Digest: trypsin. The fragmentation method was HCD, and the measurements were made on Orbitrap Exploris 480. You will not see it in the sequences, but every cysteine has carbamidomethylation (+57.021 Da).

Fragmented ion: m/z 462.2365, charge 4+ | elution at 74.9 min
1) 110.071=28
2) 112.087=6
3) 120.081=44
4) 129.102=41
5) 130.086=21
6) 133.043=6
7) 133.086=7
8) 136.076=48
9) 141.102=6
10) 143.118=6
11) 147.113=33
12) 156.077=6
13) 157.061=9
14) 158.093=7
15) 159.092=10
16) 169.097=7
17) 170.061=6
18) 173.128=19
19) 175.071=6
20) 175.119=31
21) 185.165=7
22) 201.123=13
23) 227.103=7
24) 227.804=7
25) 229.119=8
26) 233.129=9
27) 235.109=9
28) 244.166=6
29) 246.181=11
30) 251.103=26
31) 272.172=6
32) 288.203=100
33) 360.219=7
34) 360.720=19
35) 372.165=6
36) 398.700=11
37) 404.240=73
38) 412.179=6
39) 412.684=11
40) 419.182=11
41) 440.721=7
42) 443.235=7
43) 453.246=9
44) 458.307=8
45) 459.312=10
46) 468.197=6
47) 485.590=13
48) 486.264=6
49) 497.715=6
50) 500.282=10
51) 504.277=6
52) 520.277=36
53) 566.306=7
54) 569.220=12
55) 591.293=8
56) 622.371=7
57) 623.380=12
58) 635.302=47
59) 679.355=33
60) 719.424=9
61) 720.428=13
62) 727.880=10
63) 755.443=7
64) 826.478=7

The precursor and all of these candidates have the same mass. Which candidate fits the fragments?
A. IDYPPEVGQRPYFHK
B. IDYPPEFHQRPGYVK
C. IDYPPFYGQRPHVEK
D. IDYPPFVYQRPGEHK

Select B (IDYPPEFHQRPGYVK).

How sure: 99%
Annotation: y1 = 147.11, y2 = 246.18, y6 = 719.42, y6++ = 360.22, y9++ = 566.31, y11++ = 679.36, y11+++ = 453.25, y12++ = 727.88, y12+++ = 485.59, b2 = 229.12, y1-H2O = 129.10, y1-NH3 = 130.09, a2 = 201.12, imm(H) = 110.07, imm(R-NH3) = 112.09, imm(F) = 120.08, imm(Y) = 136.08